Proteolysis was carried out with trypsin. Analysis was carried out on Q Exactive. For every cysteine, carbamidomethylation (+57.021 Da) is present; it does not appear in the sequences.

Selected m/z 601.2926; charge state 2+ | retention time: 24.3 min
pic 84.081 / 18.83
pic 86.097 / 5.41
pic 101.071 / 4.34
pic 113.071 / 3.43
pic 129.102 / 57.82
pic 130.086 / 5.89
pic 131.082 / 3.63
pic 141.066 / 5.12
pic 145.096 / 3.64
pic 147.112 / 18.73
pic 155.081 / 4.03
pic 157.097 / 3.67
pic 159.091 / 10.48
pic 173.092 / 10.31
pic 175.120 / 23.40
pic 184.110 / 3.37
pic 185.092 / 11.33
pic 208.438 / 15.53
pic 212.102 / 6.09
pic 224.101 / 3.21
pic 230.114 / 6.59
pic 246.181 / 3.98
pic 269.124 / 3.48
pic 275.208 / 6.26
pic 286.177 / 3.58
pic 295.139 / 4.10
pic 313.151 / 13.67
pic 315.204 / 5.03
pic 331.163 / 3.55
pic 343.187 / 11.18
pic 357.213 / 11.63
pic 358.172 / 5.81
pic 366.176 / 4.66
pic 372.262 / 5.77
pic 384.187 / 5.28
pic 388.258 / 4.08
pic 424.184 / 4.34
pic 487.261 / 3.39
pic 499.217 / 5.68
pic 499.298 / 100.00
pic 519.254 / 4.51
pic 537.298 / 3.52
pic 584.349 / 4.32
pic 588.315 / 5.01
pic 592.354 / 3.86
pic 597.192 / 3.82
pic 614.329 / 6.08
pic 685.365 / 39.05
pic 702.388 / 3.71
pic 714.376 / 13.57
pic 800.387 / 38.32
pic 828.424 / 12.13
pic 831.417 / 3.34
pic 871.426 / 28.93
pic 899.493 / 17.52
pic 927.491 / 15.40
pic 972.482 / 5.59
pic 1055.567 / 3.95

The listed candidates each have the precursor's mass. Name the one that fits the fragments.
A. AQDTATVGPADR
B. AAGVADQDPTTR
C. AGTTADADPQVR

AGTTADADPQVR, choice C. b and y ions with a match: 2 for A, 1 for B and 10 for C.

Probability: 0.99
Fragment ions: 101.071: a2, 145.096: internal-TA-CO, 155.081: internal-TA-H2O, 173.092: internal-TA, 175.120: y1, 212.102: b3-H2O, 230.114: b3, 313.151: b4-H2O, 331.163: b4, 343.187: y6²⁺, 384.187: b5-H2O, 499.217: b6-H2O, 499.298: y4, 614.329: y5, 685.365: y6, 800.387: y7, 871.426: y8, 972.482: y9